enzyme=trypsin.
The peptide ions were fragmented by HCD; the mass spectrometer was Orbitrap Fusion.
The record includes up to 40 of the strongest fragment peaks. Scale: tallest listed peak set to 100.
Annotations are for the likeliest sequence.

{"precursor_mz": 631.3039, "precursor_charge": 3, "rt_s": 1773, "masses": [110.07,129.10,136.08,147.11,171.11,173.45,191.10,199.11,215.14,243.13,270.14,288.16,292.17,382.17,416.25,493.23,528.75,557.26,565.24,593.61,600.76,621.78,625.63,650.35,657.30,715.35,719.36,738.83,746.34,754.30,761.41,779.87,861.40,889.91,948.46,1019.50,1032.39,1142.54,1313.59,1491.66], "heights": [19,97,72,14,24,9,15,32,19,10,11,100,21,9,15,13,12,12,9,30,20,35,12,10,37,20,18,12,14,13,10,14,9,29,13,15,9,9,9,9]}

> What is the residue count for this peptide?
17 residues in total.

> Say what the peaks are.
y2 +TA at 191.10, y3 +P at 288.16, y4 +K at 416.25, y6 +AY at 650.35, y13^2 at 715.35, y14^2 +E at 779.87, y15^2 +Y at 861.40, y16^2 +G at 889.91, y16^3 at 593.61, b2 +IG at 171.11, b8^2 at 493.23, b9^2 +A at 528.75, b10^2 +G at 557.26, b11^2 +E at 621.78, b12 +A at 1313.59, b12^2 at 657.30, b13^2 +Y at 738.83, y3-H2O at 270.14, precursor-NH3^3 at 625.63, internal PT at 199.11, internal YK at 292.17, imm(H) at 110.07, imm(Y) at 136.08

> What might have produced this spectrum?
1. IGYEHRDNAGEAYKPTA - very strong